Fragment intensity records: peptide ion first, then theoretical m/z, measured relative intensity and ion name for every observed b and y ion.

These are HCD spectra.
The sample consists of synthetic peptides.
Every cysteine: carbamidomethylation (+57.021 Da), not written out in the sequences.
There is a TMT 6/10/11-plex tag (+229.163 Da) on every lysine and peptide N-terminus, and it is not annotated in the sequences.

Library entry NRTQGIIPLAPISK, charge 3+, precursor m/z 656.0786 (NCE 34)
<pre>
[337.226,43] "y4^2+"
[372.744,10] "y5^2+"
[376.276,10] "y1"
[393.725,4] "b5^2+"
[450.267,25] "b6^2+"
[463.308,44] "y2"
[477.813,14] "y7^2+"
[506.809,68] "b7^2+"
[534.355,2] "y8^2+"
[555.335,28] "b8^2+"
[576.392,15] "y3"
[611.877,59] "b9^2+"
[647.396,83] "b10^2+"
[673.445,100] "y4"
[695.922,2] "b11^2+"
[744.482,19] "y5"
[752.464,2] "b12^2+"
[857.566,4] "y6"
[899.526,6] "b6"
[954.619,15] "y7"
[1012.610,16] "b7"
[1222.747,2] "b9"
[1293.784,6] "b10"
</pre>

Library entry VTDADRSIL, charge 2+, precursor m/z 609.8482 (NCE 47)
<pre>
[132.102,8] "y1"
[245.186,5] "y2"
[329.239,60] "b1"
[430.286,16] "b2"
[444.243,19] "b6^2+"
[487.759,4] "b7^2+"
[488.319,45] "y4"
[544.301,3] "b8^2+"
[545.313,100] "b3"
[603.346,3] "y5"
[616.350,24] "b4"
[674.383,36] "y6"
[731.377,39] "b5"
[789.410,5] "y7"
[890.458,5] "y8"
</pre>

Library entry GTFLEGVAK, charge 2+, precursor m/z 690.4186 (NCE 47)
<pre>
[287.192,54] "b1"
[376.276,51] "y1"
[388.239,100] "b2"
[447.313,45] "y2"
[535.308,87] "b3"
[546.381,8] "y3"
[603.403,24] "y4"
[648.392,35] "b4"
[732.445,11] "y5"
[777.434,31] "b5"
[834.456,32] "b6"
[845.529,5] "y6"
[933.524,6] "b7"
[992.598,1] "y7"
[1004.561,1] "b8"
[1093.646,1] "y8"
</pre>